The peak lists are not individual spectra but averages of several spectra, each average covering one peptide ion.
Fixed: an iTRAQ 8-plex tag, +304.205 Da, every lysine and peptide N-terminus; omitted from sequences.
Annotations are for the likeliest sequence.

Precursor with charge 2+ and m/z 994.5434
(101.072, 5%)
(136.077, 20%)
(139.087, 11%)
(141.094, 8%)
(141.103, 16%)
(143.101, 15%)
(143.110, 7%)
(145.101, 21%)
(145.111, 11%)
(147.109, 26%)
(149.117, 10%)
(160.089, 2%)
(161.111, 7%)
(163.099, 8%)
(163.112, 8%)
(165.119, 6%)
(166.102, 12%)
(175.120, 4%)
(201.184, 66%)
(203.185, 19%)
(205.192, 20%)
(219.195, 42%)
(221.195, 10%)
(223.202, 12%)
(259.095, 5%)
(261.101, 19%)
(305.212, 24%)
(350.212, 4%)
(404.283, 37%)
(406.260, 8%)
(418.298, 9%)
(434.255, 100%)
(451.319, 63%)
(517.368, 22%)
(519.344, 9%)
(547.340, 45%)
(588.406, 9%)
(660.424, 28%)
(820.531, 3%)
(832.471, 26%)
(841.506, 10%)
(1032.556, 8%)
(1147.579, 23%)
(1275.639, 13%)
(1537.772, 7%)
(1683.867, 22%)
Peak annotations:
- 451.32: y1 +K
- 841.51: y4 +QYV
- 434.26: b1 +E
- 547.34: b2 +I
- 660.42: b3 +L
- 832.47: b5 +GD
- 1032.56: b7 +EA
- 1147.58: b8 +D
- 1275.64: b9 +Q
- 1537.77: b11 +YV
- 406.26: a1
- 519.34: a2
- 101.07: imm Q
- 136.08: imm Y
- 305.21: intact tag
Best match: EILGDEADQYVK
Reliability: 0.99
Chemical formula: C74[13C]14H142N20[15N]2O29 | Matched intensity: 45% | Bonds covered: 8 of 11 | Order taken from the database: G4-D5, E6-A7, Y10-V11

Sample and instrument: The sample was obtained from Escherichia coli. Fragmentation: HCD.